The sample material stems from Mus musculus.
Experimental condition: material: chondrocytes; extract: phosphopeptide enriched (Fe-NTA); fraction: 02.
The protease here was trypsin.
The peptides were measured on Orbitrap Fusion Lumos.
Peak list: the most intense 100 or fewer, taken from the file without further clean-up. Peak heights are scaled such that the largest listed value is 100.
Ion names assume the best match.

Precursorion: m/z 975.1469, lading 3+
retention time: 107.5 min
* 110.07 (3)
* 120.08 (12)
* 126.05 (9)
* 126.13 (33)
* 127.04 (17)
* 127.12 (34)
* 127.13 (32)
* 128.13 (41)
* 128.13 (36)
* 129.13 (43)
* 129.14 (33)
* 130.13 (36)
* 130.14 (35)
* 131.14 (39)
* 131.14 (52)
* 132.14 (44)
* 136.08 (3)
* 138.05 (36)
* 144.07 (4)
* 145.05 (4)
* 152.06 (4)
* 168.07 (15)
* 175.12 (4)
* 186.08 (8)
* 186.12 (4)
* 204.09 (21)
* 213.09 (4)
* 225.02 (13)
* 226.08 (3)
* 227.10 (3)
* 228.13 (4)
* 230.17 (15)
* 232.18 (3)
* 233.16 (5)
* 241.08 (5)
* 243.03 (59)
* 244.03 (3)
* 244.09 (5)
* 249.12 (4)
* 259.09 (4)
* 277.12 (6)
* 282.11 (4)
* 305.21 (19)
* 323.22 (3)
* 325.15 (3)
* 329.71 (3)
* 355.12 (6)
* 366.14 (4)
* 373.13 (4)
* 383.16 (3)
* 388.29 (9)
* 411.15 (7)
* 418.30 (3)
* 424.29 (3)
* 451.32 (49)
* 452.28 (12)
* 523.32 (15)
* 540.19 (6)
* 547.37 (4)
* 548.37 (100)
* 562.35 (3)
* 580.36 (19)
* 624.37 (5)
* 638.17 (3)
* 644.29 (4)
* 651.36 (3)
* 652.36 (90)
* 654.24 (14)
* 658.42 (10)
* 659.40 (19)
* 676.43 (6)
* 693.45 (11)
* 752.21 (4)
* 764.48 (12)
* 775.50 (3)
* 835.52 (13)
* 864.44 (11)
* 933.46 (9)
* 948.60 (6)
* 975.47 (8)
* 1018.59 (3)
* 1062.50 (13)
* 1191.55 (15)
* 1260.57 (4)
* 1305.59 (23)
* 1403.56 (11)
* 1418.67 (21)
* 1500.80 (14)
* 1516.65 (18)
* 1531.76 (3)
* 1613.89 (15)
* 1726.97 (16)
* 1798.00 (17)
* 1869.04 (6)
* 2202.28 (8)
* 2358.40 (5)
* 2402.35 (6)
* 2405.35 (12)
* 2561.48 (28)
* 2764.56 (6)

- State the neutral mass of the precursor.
  Taking the proton mass 1.00728 off the m/z and then multiplying by 3 gives 2922.419 Da.

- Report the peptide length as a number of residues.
  It contains 19 residues.

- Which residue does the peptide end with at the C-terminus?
  K, lysine.

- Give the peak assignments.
  y(1) +K[+304.2071] at 451.32; y(2) +P at 548.37; y(3) +Q at 676.43; y(4) +V at 775.50; y(6) +EN at 1018.59; b(1) +[+304.2071]-F at 452.28; b(2) +A at 523.32; b(3) +E at 652.36; b(5) +PD at 864.44; b(9) at 1403.56; b(10) +I at 1516.65; y(3)-H2O at 658.42; y(3)-NH3 at 659.40; b(6)-H3PO4 at 933.46; b(7)-H3PO4 at 1062.50; b(8)-H3PO4 at 1191.55; b(9)-H3PO4 at 1305.59; b(10)-H3PO4 at 1418.67; b(11)-H3PO4 at 1531.76; a(1) at 424.29; a(3) at 624.37; PD internal at 213.09; EN-H2O internal at 226.08; EP internal at 227.10; NI internal at 228.13; EE-H2O internal at 241.08; EN internal at 244.09; FE-CO internal at 249.12; EE internal at 259.09; FE internal at 277.12; EEN-H2O internal at 355.12; EEN internal at 373.13; PDS[+79.9663]EE internal at 638.17; PDS[+79.9663]EEN internal at 752.21; immonium F at 120.08; intact tag at 305.21; reporter at 126.13; reporter at 127.12; reporter at 127.13; reporter at 128.13; reporter at 128.13; reporter at 129.13; reporter at 129.14; reporter at 130.13; reporter at 130.14; reporter at 131.14; reporter at 131.14; reporter at 132.14

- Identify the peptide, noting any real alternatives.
  [+304.2071]-FAEPDS[+79.9663]EENILFEENVQPK[+304.2071] (confident, 99%)

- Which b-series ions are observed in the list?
  b1, b2, b3, b5, b9 and b10.

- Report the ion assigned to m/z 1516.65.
  Assignment for m/z 1516.65: b(10), i.e. the first 10 residues (FAEPDSEENI), charge 1+.

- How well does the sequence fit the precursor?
  Calculation gives m/z 975.1468, hence an error of +0.1 ppm.